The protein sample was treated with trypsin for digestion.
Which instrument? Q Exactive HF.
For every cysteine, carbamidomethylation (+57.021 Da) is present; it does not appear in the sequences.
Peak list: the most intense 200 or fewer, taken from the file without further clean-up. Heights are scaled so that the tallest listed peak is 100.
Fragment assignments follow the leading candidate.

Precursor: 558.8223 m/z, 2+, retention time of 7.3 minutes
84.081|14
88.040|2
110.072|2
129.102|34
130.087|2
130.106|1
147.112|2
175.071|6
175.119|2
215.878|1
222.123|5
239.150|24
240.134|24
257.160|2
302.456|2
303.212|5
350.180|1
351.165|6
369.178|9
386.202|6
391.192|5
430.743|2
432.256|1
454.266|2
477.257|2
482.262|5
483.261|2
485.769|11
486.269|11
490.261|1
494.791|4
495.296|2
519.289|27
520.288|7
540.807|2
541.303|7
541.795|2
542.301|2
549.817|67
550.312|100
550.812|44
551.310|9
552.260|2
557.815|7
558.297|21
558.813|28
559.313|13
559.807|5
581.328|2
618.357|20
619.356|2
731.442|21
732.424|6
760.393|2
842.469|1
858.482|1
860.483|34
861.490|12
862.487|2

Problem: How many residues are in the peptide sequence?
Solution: Peptide length = 9 residues.

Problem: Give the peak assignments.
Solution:
- 84.08: imm(K-NH3)
- 129.10: y1-H2O
- 130.09: y1-NH3
- 130.11: y1-H2O iso1
- 147.11: y1
- 239.15: b2-H2O
- 240.13: b2-NH3
- 257.16: b2
- 303.21: y2
- 369.18: b3-NH3
- 386.20: b3
- 430.74: y7^2
- 432.26: y3
- 477.26: b8-NH3^2
- 482.26: b4-NH3
- 483.26: b4-NH3 iso1
- 485.77: b8^2
- 486.27: b8^2 iso1
- 494.79: y8^2
- 495.30: y8^2 iso1
- 519.29: y4
- 520.29: y4 iso1
- 549.82: p-H2O^2
- 550.31: p-NH3^2
- 550.81: p-NH3^2 iso1
- 551.31: p-NH3^2 iso2
- 581.33: b5-NH3
- 618.36: y5
- 619.36: y5 iso1
- 731.44: y6
- 842.47: y7-H2O
- 860.48: y7
- 861.49: y7 iso1
- 862.49: y7 iso2

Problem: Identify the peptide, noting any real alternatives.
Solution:
1. QKELVSERK (very strong)

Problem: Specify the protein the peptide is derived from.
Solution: Kazal-like domain-containing protein (A0A7M7QMC3), residues 374 to 382 (other genes whose proteins hold it: 3).

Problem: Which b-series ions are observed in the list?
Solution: b2, b3 and b8.

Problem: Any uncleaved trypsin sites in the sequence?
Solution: 2, C-terminal to K2 and R8.